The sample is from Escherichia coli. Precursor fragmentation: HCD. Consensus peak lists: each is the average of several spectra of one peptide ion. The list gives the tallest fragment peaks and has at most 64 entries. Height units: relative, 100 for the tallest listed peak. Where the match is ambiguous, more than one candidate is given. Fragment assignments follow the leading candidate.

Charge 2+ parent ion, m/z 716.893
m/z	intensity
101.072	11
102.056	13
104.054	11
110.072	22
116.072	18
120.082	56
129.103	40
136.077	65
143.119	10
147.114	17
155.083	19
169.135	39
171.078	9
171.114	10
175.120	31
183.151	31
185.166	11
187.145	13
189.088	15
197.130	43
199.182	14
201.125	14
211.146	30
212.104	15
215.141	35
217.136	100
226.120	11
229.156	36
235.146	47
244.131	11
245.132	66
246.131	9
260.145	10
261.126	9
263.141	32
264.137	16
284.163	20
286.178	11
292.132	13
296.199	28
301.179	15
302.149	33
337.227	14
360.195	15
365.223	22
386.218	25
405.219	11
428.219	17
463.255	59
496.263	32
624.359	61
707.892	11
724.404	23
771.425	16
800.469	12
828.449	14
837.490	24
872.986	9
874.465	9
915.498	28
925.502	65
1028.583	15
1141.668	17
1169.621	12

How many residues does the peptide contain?
Its length is 12 residues.

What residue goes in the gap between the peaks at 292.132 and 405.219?
Observed 113.087, residue mass 113.084, matched to leucine or isoleucine (L/I).

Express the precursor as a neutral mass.
1431.771 Da. Working: subtract the proton mass 1.00728 from the m/z, then multiply by 2.

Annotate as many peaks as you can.
a1: 101.072
Imm-E: 102.056
Imm-Y: 136.077
y1: 175.120
a2: 264.137
b2: 292.132
b3: 405.219
parent-H2O²⁺: 707.892
y7: 800.469
y8: 915.498
y9: 1028.583
y10: 1141.668
b10-H2O: 1169.621

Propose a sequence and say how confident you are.
QYLIDQLLAEAR (confident)

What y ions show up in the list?
y1, y7, y8, y9 and y10.

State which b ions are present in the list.
b2 and b3.